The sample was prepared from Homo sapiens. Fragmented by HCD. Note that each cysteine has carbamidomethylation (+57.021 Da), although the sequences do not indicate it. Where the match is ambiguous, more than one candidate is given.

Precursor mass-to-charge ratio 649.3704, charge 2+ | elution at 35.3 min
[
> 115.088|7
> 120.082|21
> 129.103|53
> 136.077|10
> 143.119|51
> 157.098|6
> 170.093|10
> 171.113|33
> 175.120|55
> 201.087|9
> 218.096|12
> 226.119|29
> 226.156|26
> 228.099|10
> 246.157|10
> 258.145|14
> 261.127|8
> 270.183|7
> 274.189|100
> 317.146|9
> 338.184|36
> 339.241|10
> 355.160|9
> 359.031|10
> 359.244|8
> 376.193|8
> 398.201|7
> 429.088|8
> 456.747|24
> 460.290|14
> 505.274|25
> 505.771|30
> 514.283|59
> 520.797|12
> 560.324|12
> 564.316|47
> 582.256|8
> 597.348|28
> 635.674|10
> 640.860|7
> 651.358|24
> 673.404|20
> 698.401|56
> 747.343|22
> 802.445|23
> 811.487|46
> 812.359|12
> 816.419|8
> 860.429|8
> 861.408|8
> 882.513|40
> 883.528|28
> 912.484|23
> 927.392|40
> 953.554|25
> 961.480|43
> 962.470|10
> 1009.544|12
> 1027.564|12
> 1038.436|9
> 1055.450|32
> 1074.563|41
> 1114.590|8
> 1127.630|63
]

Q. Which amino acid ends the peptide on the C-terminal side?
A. Residue: arginine (R).

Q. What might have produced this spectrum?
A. AVSSAALTHTLAR
Probability correct: 99%

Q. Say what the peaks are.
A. 143.119 [a_2]; 171.113 [b_2]; 175.120 [y_1]; 246.157 [y_2]; 258.145 [b_3]; 317.146 [SSAA internal]; 359.244 [y_3]; 398.201 [b_5-18]; 460.290 [y_4]; 520.797 [y_10(2+)]; 564.316 [y_11(2+)]; 597.348 [y_5]; 640.860 [parent-17(2+)]; 698.401 [y_6]; 811.487 [y_7]; 882.513 [y_8]; 953.554 [y_9]; 1127.630 [y_11]

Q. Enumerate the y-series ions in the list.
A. y1, y2, y3, y4, y5, y6, y7, y8, y9, y10 and y11.

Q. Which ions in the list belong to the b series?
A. b2 and b3.